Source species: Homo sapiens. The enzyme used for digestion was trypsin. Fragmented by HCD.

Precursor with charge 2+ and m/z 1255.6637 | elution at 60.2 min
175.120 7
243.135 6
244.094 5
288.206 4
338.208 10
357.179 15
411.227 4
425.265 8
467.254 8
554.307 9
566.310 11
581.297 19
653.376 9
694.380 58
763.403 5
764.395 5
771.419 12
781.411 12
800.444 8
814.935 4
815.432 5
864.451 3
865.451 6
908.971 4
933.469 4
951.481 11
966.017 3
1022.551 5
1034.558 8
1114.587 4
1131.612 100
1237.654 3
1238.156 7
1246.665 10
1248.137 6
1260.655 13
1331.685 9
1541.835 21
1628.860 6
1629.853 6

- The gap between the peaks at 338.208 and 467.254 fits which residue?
  The spacing comes out at 129.046. That corresponds to glutamate (E), residue mass 129.043.

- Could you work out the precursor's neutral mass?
  Subtract 1.00728 from the m/z and multiply the result by 2: 2509.313 Da.

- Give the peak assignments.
  * 175.120 = y1
* 288.206 = y2
* 425.265 = y3
* 554.307 = y4
* 653.376 = y5
* 800.444 = y6
* 1034.558 = y8
* 1131.612 = y9
* 1260.655 = y10
* 1331.685 = y11
* 1541.835 = y13
* 771.419 = y13^2
* 1628.860 = y14
* 814.935 = y14^2
* 865.451 = y15^2
* 908.971 = y16^2
* 338.208 = b3
* 467.254 = b4
* 581.297 = b5
* 694.380 = b6
* 781.411 = b7
* 1114.587 = y9-17
* 763.403 = b7-18
* 864.451 = b8-18
* 951.481 = b9-18
* 1246.665 = parent-18^2
* 243.135 = internal LE
* 244.094 = internal EN
* 357.179 = internal LEN
* 411.227 = internal PLAE
* 815.432 = y14^2 13C
* 1629.853 = y14 13C

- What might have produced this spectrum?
  [Gln->pyro-Glu]-QILENLSTSPLAEPPHFVEHIR, confident, 99%